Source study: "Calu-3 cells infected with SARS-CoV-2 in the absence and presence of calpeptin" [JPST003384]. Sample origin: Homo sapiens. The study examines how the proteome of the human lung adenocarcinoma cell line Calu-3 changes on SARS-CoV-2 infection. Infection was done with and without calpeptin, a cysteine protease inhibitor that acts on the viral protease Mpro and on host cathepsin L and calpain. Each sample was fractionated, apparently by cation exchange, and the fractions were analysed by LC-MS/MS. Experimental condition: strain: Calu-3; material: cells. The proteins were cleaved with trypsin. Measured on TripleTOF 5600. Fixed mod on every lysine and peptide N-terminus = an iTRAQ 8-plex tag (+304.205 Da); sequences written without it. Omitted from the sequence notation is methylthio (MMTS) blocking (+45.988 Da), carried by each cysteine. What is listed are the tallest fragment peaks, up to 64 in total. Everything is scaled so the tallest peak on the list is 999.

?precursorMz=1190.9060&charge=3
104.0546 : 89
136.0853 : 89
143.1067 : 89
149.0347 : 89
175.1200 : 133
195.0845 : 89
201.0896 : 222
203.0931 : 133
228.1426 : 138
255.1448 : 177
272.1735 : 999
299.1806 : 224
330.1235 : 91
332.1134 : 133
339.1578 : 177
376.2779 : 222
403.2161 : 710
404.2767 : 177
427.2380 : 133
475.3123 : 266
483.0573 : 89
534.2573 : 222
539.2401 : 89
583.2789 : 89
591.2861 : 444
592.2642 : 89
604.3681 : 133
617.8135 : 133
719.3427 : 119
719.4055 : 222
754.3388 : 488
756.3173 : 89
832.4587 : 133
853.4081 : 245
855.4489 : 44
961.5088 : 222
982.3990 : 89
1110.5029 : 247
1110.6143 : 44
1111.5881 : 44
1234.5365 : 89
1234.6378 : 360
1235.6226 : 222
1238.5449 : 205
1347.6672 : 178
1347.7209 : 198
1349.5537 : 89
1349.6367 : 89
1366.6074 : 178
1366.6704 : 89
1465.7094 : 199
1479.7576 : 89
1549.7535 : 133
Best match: VAEDLESEGLMAEEVQAVQQQEVYGMMPR
Match probability: 0.99
Alternatives: none close
Chemical formula: C144[13C]7H244N39[15N]O53S3 | Mass error: -0.9 ppm | Intensity explained: 53% | Bond coverage: 17 of 28 | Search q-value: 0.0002 | Protein's organism: Homo sapiens | Residues whose order the peaks leave open: D4-L5, S7-L10, M11-A12, E13-A17, Q21-E22, Y24-G25
Fragment matches: imm(M) at 104.0546; y1 at 175.1200; y2-NH3 at 255.1448; y2 at 272.1735; y3 at 403.2161; b1 at 404.2767; b2 at 475.3123; y4 at 534.2573; b3 at 604.3681; y6 at 754.3388; b5 at 832.4587; y7 at 853.4081; b6 at 961.5088; y9 at 1110.5029; y10 at 1238.5449; b10 at 1347.7209; y11 at 1366.6074; y12 at 1465.7094; b12 at 1549.7535